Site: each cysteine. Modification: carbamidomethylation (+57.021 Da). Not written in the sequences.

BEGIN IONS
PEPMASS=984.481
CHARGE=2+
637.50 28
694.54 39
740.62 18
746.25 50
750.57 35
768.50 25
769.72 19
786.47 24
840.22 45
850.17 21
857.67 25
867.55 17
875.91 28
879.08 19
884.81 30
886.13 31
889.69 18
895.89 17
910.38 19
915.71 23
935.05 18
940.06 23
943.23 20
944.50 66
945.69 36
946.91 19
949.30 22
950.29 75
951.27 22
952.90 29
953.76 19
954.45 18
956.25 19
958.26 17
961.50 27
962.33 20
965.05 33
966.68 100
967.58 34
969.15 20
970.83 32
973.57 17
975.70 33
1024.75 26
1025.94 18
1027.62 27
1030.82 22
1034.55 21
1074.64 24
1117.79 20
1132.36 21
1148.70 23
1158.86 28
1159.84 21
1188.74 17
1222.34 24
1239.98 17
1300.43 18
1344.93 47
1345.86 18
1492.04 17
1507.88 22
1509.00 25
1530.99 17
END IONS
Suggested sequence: VVYVYWDVSYGGAAQYK (99%)
Mods: none; Formula: C95H130N20O26; Calculated monoisotopic mass: 1966.9465 Da; Explained intensity: 26%; Cleavages seen: 8 of 16; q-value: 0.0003; From protein: Uncharacterized protein (SELMODRAFT_448733, D8T9T4); Residues: 133-149; Species: Selaginella moellendorffii; Precursor neutral mass: 1966.947 Da; Residues whose order the peaks leave open: V1-V4, D7-V8, G12-A14, Q15-K17
Peak annotations: y9 at 944.50; y12 at 1344.93; y7 at 694.54; y9 isotope at 945.69; precursor-H2O 2+ at 975.70; y6 at 637.50; y11 at 1158.86; b8 at 1024.75; y13 isotope at 1509.00; y8 at 857.67; y13 at 1507.88; y11 isotope at 1159.84; y12 isotope at 1345.86; b8 isotope at 1025.94; b14 at 1530.99

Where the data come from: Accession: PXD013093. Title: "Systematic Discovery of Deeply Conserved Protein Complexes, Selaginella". The biological source of the sample is Selaginella moellendorffii. Sample conditions: run type: fraction series; material: green tissue; extract: native protein extract, size exclusion chromatography; fraction: SEC fraction 30. The proteins were cleaved with trypsin. Measured on Orbitrap Fusion Lumos. The fragment scans are low resolution (about ±0.5 m/z).